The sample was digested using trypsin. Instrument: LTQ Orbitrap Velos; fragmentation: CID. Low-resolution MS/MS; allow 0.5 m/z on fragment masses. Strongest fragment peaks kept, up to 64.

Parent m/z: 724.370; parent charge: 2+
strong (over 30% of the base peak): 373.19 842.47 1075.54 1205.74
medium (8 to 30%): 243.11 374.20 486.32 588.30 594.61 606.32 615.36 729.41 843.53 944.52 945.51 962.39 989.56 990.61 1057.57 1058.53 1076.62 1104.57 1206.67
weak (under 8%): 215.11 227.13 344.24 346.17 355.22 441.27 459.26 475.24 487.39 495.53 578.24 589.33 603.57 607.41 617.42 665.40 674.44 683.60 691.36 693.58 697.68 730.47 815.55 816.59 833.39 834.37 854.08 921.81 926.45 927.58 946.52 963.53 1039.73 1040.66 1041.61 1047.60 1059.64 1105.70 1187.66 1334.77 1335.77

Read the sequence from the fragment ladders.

The precursor at m/z 724.370, charge 2+, has a neutral mass of 1446.725 Da.

y series from the C-terminal end, starting value H2O + H+ (19.018):
y(n) 373.19: +354.17 = an open gap
y(n) 486.32: +113.13 = L/I
y(n) 615.36: +129.04 = E
y(n) 729.41: +114.05 = N
y(n) 842.47: +113.06 = L/I
y(n) 989.56: +147.09 = F
y(n) 1104.57: +115.01 = D
y(n) 1205.74: +101.17 = T
y(n) 1334.77: +129.03 = E
Last y -> MH+ (whole peptide): 112.96 = L/I

b ions read from the N-terminal end; the starting point is a proton (1.007):
b2 243.11: +242.10 = a gap that may be E + L/I, or K/Q + N (this step gives no order)
b3 344.24: +101.13 = T
b4 459.26: +115.02 = D
b5 606.32: +147.06 = F
b7 833.39: +227.07 = a gap that may be A + R, or K/Q + V, or L/I + N (this step gives no order)
b8 962.39: +129.00 = E
b9 1075.54: +113.15 = L/I
The whole peptide (MH+ - H2O) lies 354.18 above the last b ion, matching an open gap

Sequence with mass gaps: LETDFLNEL[354.17]. I and L are not distinguished.

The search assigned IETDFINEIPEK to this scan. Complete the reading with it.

354.17: PEK, 354.190 by calculation
The peptide's calculated mass is 1446.724 Da.

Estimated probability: 99%
Peak annotations: 215.11 a2+; 243.11 b2+; 344.24 b3+; 355.22 y3-H2O+; 373.19 y3+; 374.20 y3+ M+1; 441.27 b4-H2O+; 459.26 b4+; 486.32 y4+; 487.39 y4+ M+1; 578.24 a5+; 588.30 b5-H2O+; 589.33 b5-H2O+ M+1; 606.32 b5+; 607.41 b5+ M+1; 615.36 y5+; 691.36 a6+; 729.41 y6+; 730.47 y6+ M+1; 815.55 b7-H2O+; 833.39 b7+; 834.37 b7+ M+1; 842.47 y7+; 843.53 y7+ M+1; 944.52 b8-H2O+; 945.51 b8-NH3+; 946.52 b8-NH3+ M+1; 962.39 b8+; 963.53 b8+ M+1; 989.56 y8+; 990.61 y8+ M+1; 1047.60 a9+; 1057.57 b9-H2O+; 1058.53 b9-NH3+; 1059.64 b9-NH3+ M+1; 1075.54 b9+; 1076.62 b9+ M+1; 1104.57 y9+; 1105.70 y9+ M+1; 1187.66 y10-H2O+; 1205.74 y10+; 1206.67 y10+ M+1; 1334.77 y11+